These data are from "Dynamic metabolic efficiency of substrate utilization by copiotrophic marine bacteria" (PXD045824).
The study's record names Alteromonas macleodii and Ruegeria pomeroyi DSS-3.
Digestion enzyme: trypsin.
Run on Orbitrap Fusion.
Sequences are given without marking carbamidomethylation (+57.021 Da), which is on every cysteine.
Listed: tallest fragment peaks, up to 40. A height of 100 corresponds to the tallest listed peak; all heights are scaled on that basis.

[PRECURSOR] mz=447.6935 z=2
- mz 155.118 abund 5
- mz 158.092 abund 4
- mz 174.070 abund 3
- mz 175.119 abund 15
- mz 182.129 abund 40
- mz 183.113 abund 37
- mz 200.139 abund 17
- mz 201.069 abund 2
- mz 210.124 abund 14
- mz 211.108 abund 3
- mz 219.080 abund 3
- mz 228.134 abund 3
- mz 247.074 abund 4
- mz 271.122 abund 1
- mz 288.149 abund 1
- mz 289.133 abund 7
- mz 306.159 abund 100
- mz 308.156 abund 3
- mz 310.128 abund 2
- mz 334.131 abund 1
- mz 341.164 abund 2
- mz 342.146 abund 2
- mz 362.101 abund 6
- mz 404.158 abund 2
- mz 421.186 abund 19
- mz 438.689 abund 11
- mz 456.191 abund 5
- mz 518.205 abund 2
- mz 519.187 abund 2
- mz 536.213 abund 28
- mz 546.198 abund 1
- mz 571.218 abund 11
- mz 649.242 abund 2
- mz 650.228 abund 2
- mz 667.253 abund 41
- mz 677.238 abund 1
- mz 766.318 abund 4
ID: QVMDDMR 0.99
Chemical formula: C34H59N11O13S2
Backbone bonds with an ion: 6 of 6
Source protein: Lipoyl synthase (lipA, Q5LRM3)
Residues: 234-240
Protein's organism: Ruegeria pomeroyi
Order not shown by the fragments: none
Fragment annotation: {"y1-NH3": 158.092, "y1": 175.119, "a2": 200.139, "b2-H2O": 210.124, "b2-NH3": 211.108, "int(MD-CO)": 219.080, "b2": 228.134, "int(MD)": 247.074, "y2-H2O": 288.149, "y2-NH3": 289.133, "y2": 306.159, "y5(2+)": 334.131, "b3-H2O": 341.164, "b3-NH3": 342.146, "int(MDD)": 362.101, "y3-NH3": 404.158, "y3": 421.186, "prec-H2O(2+)": 438.689, "b4-H2O": 456.191, "y4-H2O": 518.205, "y4-NH3": 519.187, "y4": 536.213, "b5-H2O": 571.218, "y5-H2O": 649.242, "y5-NH3": 650.228, "y5": 667.253, "y6": 766.318}